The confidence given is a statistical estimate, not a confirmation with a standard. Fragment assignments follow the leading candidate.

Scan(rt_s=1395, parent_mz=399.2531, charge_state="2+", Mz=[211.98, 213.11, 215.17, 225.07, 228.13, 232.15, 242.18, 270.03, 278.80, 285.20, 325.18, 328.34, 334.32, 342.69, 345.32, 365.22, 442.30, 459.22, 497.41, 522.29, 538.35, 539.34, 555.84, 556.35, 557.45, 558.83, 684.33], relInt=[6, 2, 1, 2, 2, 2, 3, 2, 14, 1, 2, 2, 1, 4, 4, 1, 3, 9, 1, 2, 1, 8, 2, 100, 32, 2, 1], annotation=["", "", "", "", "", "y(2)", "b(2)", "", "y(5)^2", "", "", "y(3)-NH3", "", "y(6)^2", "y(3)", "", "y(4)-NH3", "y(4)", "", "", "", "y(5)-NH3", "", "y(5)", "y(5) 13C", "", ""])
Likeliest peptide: LKPNLGR (confident, 99%)
Molecular formula: C35H64N12O9
Theoretical neutral mass: 796.4919 Da
Precursor error: -0.3 ppm
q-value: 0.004
Precursor neutral mass: 796.492 Da

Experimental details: The sample was prepared from Arabidopsis thaliana. Conditions of this sample: genotype: DCS5 overexpression (YFP tag); treatment: immunoprecipitation bait DCS5 (YFP tag). Proteolysis was carried out with trypsin. The instrument was Orbitrap Fusion, and the fragmentation method was HCD. Low-resolution MS/MS; allow 0.5 m/z on fragment masses.